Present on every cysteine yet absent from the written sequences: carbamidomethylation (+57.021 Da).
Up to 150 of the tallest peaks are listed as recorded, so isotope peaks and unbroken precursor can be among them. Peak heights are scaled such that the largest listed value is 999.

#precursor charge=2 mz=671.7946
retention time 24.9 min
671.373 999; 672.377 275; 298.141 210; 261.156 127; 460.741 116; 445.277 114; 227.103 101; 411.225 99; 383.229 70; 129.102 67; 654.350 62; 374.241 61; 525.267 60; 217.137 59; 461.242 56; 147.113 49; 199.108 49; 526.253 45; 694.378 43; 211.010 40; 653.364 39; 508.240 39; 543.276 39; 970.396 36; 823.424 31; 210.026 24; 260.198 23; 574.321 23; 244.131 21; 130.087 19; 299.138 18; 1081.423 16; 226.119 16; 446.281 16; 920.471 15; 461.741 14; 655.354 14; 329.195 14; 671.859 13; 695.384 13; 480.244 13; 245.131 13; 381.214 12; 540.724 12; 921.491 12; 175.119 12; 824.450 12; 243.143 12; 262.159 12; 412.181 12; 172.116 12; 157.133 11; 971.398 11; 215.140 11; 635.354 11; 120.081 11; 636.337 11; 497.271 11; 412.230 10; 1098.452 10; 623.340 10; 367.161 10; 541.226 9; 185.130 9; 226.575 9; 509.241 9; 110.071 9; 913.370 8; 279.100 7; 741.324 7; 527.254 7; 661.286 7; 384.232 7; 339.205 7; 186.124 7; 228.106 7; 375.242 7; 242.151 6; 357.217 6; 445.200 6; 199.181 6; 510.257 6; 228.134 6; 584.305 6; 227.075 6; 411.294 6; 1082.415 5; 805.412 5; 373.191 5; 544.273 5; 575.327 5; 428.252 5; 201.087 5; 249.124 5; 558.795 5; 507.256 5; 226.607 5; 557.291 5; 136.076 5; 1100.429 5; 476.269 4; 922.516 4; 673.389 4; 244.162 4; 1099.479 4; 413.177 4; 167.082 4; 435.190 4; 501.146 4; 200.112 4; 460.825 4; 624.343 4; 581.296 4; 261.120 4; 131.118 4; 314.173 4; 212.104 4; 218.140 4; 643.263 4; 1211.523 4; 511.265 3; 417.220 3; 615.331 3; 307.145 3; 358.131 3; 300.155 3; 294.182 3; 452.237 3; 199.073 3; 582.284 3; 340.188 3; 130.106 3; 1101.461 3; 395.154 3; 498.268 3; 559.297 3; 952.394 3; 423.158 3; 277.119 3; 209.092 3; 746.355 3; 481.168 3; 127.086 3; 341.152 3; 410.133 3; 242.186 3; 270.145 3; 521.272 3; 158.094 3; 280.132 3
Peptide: MLQGGDCAESFK
Certainty: 0.90
Formula: C55H87N15O20S2; Mass error: +4.0 ppm; Observed mass: 1341.575 Da; Cleavage: one end was not made by the enzyme
Peak assignments: 120.081: Imm-F; 129.102: y1-H2O; 130.087: y1-NH3; 130.106: y1-H2O 13C; 147.113: y1; 217.137: a2; 218.140: a2 13C; 294.182: y2; 373.191: b3; 381.214: y3; 510.257: y4; 511.265: y4 13C; 540.724: y10-H2O²⁺; 541.226: y10-H2O²⁺ 13C; 581.296: y5; 741.324: y6; 913.370: y8; 970.396: y9; 971.398: y9 13C; 1081.423: y10-NH3; 1098.452: y10

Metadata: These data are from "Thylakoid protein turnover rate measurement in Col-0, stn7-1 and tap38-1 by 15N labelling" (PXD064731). The sample was sourced from Arabidopsis thaliana. Sample conditions: strain: Col-0; genotype: wild type; treatment: 15N metabolic labelling. Peptides were produced with trypsin as the protease. MS2 spectra: HCD, acquired on Orbitrap Exploris 240.